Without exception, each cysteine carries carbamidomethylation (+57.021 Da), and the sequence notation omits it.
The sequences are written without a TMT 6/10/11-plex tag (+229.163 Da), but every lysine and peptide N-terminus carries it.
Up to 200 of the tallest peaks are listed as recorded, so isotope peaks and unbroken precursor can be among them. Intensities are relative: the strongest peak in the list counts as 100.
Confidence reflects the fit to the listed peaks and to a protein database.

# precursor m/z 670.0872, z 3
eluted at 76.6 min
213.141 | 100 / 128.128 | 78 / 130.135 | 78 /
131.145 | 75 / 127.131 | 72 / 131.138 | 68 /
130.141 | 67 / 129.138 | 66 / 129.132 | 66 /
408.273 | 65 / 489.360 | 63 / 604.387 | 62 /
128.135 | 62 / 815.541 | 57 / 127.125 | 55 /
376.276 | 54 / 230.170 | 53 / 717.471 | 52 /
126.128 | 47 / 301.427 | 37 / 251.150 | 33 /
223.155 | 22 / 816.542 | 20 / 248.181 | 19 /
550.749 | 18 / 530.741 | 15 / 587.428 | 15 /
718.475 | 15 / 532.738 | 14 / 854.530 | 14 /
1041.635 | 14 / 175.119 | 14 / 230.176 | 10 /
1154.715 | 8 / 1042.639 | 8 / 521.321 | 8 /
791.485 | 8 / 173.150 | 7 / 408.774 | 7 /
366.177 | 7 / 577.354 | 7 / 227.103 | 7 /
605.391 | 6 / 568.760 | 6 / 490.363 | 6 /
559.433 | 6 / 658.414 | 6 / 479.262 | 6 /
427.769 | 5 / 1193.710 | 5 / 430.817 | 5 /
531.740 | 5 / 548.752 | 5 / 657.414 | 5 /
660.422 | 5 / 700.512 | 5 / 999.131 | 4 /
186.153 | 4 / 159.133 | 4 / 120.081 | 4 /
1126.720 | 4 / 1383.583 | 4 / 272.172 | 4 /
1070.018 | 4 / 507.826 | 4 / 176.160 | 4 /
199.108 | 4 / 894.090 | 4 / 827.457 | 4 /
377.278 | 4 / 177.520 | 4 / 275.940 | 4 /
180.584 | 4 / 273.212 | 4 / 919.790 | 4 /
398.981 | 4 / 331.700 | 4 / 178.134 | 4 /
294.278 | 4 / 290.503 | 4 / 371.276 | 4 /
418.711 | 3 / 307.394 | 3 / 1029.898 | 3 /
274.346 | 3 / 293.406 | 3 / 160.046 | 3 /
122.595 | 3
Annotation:
128.13,reporter ion
130.14,reporter ion
131.15,reporter ion
127.13,reporter ion
131.14,reporter ion
130.14,reporter ion
129.14,reporter ion
129.13,reporter ion
408.27,b(3)++
489.36,y(2)
604.39,y(3)
128.14,reporter ion
815.54,b(3)
127.13,reporter ion
376.28,y(1)
230.17,tag ion
717.47,y(4)
126.13,reporter ion
251.15,internal-LH
223.16,internal-LH-CO
816.54,b(3) isotope
587.43,b(1)
718.48,y(4) isotope
854.53,y(5)
1041.64,b(5)
1154.72,b(6)
1042.64,b(5) isotope
521.32,b(5)++
408.77,b(3)++ isotope
366.18,internal-HLD
227.10,internal-PE
605.39,y(3) isotope
490.36,y(2) isotope
559.43,a(1)
479.26,internal-LHLD
427.77,y(5)++
1193.71,y(8)
700.51,b(2)
1126.72,a(6)
199.11,internal-PE-CO
377.28,y(1) isotope
Peptide call: KLDPELHLDIK
Assignment confidence: 0.99
Modifications: only the fixed ones
Molecular formula: C84[13C]12H161N18[15N]3O24
Calculated mass: 2007.2337 Da
Error: +3.0 ppm
Cleavages seen: 9 of 10
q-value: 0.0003
From protein: Interleukin enhancer-binding factor 2 (Ilf2, Q9CXY6)
Taxon: Mus musculus
Observed mass: 2007.240 Da

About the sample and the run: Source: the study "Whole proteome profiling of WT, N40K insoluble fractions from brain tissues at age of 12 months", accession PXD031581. Sample: Mus musculus. Sample details: run type: fraction series; material: hippocampus; time: 12 months of age; extract: RIPA-insoluble fraction (8 M urea, 2% SDS); tmt mix: wild type and N40K transgenic; fraction: 15. Proteins were digested with trypsin. Instrument: Q Exactive HF; fragmentation: HCD.